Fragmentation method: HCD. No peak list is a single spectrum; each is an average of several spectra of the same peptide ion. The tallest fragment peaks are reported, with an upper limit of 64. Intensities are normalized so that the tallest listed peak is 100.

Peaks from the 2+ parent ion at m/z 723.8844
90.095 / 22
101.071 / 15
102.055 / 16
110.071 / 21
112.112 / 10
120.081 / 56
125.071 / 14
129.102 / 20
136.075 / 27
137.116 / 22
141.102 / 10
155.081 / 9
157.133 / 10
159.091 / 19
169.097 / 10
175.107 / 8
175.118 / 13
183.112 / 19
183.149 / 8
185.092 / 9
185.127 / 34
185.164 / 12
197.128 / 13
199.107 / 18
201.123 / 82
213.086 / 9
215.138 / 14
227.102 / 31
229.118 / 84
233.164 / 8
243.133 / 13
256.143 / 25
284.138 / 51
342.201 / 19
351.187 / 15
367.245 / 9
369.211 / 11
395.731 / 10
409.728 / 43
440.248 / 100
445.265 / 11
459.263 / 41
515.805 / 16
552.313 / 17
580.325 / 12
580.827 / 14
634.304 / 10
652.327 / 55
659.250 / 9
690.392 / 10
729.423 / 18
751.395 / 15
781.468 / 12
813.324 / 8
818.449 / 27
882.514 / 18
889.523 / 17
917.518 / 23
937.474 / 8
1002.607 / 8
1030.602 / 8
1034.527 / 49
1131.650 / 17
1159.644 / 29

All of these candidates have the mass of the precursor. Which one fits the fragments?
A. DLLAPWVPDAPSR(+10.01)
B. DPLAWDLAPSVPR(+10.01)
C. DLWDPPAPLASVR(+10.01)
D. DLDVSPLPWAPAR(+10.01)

Candidate A. b and y ions with a match: 9 for A, 2 for B, 4 for C and 5 for D.

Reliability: 0.99
Fragment ions: 185.127 y1; 369.211 y3; 440.248 y4; 652.327 y6; 751.395 y7; 937.474 y8; 1034.527 y9; 229.118 b2; 342.201 b3; 201.123 a2; 159.091 immonium W